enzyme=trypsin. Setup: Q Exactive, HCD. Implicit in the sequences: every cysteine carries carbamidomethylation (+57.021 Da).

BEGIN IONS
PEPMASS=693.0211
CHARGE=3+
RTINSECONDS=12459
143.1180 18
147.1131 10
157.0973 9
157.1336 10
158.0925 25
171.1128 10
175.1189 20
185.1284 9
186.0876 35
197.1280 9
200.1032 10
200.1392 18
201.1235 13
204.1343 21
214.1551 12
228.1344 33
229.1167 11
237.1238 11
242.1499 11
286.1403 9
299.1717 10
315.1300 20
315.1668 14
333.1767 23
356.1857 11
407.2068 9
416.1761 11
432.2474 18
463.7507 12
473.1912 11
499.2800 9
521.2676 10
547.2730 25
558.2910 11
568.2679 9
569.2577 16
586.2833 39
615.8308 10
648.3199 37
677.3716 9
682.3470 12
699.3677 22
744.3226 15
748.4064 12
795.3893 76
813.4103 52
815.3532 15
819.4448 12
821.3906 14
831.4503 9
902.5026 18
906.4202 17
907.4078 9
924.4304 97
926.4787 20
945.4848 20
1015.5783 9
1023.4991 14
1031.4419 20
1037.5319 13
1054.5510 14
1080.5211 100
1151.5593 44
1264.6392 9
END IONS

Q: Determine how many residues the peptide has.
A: 20 residues long.

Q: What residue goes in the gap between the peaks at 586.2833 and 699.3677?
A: The separation is 113.0844, consistent with leucine or isoleucine (L/I) at residue mass 113.0841.

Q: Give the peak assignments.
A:
y10	1080.52
y8	924.43
y7	795.39
b8	813.41
y11	1151.56
b6	586.28
y6	648.32
b2	186.09
internal IN	228.13
y5	547.27
a2	158.09
y3	333.18
b7	699.37
y2	204.13
b3	315.13
internal GI-CO	143.12
y4	432.25
internal IN-CO	200.14
y8-H2O	906.42
b6-NH3	569.26
y9	1023.50
y3-H2O	315.17
b11	1054.55
internal VE-CO	201.12
b11-NH3	1037.53
b7-NH3	682.35
a6	558.29
internal LAG	242.15
b4	416.18
internal VE	229.12
internal LA-CO	157.13
internal GI	171.11
internal NLA	299.17
y1	147.11
y8-NH3	907.41
internal GV	157.10
b6-H2O	568.27
internal GVE	286.14
internal LA	185.13
y12	1264.64

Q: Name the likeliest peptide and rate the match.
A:
#1 NAETGIINLAGVEFTDVEGK	almost certain

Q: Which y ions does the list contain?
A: y1, y2, y3, y4, y5, y6, y7, y8, y9, y10, y11 and y12.